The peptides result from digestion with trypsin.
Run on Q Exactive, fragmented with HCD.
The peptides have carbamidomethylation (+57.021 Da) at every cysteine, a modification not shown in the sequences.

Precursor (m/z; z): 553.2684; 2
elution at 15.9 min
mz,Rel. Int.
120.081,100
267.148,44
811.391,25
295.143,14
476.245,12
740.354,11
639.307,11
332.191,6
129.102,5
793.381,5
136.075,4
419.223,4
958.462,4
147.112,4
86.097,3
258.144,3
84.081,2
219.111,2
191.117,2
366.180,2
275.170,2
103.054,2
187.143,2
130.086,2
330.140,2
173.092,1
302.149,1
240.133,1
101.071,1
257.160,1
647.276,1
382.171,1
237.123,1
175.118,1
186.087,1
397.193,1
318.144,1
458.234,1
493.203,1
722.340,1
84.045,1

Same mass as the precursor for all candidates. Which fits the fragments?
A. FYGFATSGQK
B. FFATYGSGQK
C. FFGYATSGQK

Chosen: B (FFATYGSGQK).

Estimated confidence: 99%
Fragment annotation:
| m/z | ion |
|---|---|
| 120.081 | immonium F |
| 267.148 | a2 |
| 811.391 | y8 |
| 295.143 | b2 |
| 476.245 | y5 |
| 740.354 | y7 |
| 639.307 | y6 |
| 332.191 | y3 |
| 129.102 | y1-H2O |
| 793.381 | y8-H2O |
| 136.075 | immonium Y |
| 419.223 | y4 |
| 958.462 | y9 |
| 147.112 | y1 |
| 258.144 | y2-NH3 |
| 84.081 | immonium K-NH3 |
| 219.111 | FA internal |
| 191.117 | FA-CO internal |
| 366.180 | b3 |
| 275.170 | y2 |
| 130.086 | y1-NH3 |
| 330.140 | GSGQ internal |
| 173.092 | AT internal |
| 101.071 | immonium Q |
| 257.160 | y2-H2O |
| 186.087 | GQ internal |
| 397.193 | y8-H2O++ |
| 458.234 | y5-H2O |
| 722.340 | y7-H2O |
| 84.045 | immonium Q-NH3 |